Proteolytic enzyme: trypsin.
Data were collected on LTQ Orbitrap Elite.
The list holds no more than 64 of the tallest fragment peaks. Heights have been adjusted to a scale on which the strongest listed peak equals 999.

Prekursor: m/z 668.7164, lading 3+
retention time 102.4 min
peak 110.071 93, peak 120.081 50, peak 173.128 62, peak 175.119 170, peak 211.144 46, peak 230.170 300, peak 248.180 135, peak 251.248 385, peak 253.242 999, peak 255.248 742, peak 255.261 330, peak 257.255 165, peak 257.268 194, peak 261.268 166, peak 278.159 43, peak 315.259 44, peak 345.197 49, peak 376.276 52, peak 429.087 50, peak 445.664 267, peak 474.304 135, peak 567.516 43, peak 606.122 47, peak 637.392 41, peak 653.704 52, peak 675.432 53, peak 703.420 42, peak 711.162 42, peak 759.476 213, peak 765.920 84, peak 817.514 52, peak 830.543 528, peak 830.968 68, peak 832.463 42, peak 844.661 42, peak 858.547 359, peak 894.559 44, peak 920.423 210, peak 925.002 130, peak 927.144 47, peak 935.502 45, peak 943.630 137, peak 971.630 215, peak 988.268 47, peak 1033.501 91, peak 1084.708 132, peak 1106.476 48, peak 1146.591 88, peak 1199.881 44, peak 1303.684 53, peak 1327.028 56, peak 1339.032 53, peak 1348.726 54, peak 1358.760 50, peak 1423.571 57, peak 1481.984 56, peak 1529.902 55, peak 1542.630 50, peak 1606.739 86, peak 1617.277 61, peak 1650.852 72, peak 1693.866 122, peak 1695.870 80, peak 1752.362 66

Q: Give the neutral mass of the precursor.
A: M = (m/z − 1.00728) × 3 = 2003.127 Da.

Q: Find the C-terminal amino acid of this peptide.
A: R, arginine.

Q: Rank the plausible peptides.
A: [TMT6plex]-DK[TMT6plex]GVLLGGC[Carbamidomethyl]GDVSIR
Confidence: 0.99
Also possible: n/a

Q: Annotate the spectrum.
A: y1 (175.12); cleaved tag (230.17); b1 (345.20); y4 (474.30); b3 (759.48); b11²⁺ (765.92); a4 (830.54); b4 (858.55); y9 (920.42); a5 (943.63); b5 (971.63); y10 (1033.50); b6 (1084.71); y11 (1146.59)

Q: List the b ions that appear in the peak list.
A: b1, b3, b4, b5, b6 and b11.

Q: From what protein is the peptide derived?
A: 4-aminobutyrate aminotransferase (A0A3Q2EGD5), residues 276 to 290.

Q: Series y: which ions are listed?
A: y1, y4, y9, y10 and y11.